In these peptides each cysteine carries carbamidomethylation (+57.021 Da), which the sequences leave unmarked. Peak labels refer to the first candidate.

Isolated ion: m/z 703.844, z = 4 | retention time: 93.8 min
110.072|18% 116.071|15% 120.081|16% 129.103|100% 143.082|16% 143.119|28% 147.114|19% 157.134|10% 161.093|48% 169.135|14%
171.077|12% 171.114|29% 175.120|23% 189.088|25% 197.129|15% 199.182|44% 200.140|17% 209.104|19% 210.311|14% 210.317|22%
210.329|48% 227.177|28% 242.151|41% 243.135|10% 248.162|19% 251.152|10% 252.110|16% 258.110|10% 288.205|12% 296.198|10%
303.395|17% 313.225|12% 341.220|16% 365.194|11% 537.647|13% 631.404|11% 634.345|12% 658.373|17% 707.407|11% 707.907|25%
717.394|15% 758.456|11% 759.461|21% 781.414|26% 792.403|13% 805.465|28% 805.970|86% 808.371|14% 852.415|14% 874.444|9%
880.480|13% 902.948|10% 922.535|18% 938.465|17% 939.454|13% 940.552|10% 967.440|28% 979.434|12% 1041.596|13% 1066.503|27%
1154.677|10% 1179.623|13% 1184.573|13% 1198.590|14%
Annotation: 147.114 y(1)+, 248.162 y(2)+, 634.345 y(6)+, 781.414 y(7)+, 880.480 y(8)+, 874.444 y(16)++, 902.948 y(17)++, 938.465 y(18)++, 189.088 b(2)+, 129.103 y(1)-H2O+, 116.071 y(2)-NH3++, 171.077 b(2)-H2O+, 258.110 b(3)-H2O+, 161.093 a(2)+, 110.072 imm(H), 120.081 imm(F)
Suggested sequence: TSSGIEFNTAGHSNQESGKVFGSLETK (probable, 90%)
Modified residues: none
Backbone bonds with an ion: 9 of 26
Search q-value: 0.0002
Taxon: Drosophila melanogaster
Measured neutral mass: 2811.347 Da

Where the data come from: Species of origin: Drosophila melanogaster. Peptides were produced with trypsin as the protease. Fragmentation was done with HCD.